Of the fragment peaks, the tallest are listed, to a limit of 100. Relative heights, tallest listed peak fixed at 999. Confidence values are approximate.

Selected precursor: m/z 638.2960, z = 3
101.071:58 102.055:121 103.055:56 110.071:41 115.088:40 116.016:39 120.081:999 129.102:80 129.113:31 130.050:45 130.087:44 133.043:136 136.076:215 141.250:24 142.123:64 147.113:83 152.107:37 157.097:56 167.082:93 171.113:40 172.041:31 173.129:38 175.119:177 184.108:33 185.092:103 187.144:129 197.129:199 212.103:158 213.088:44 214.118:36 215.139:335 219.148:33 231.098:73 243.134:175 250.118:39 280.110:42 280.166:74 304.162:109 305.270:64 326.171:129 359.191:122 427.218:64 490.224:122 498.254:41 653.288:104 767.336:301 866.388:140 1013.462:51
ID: IEPSLEAC[Carbamidomethyl]FVNYGEER (0.99)
Elemental formula: C83H125N21O29S; Calculated mass: 1911.8673 Da; Bond coverage: 9 of 15; Protein's organism: Cupriavidus necator; Measured neutral mass: 1911.866 Da; Residues whose order the peaks leave open: I1-E2, P3-S4, L5-C8, G13-E14
Peaks accounted for:
imm. E	102.06
imm. F	120.08
imm. R	129.11
imm. C(cam)	133.04
imm. Y	136.08
int. PS-CO	157.10
int. PS-H2O	167.08
y1	175.12
int. PS	185.09
int. VN	214.12
a2	215.14
b2	243.13
y2	304.16
b4	427.22
y4	490.22
int. PSLEA	498.25
y5	653.29
y6	767.34
y7	866.39
y8	1013.46

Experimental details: This sample is of Cupriavidus necator H16 origin. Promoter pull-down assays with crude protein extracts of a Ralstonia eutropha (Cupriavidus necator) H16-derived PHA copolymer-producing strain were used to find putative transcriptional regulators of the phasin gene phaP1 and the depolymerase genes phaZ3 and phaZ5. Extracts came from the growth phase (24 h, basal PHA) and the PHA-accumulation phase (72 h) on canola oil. The sample: strain: Re2058/pCB113 (derived from H16); material: promoter pull-down eluate from crude protein extract; medium: mineral salts medium with canola oil and urea; treatment: promoter DNA pull-down. Proteins were proteolysed with trypsin. What were the spectra measured on? Q Exactive HF. Charge deconvolution was applied to those fragments whose charge was readable.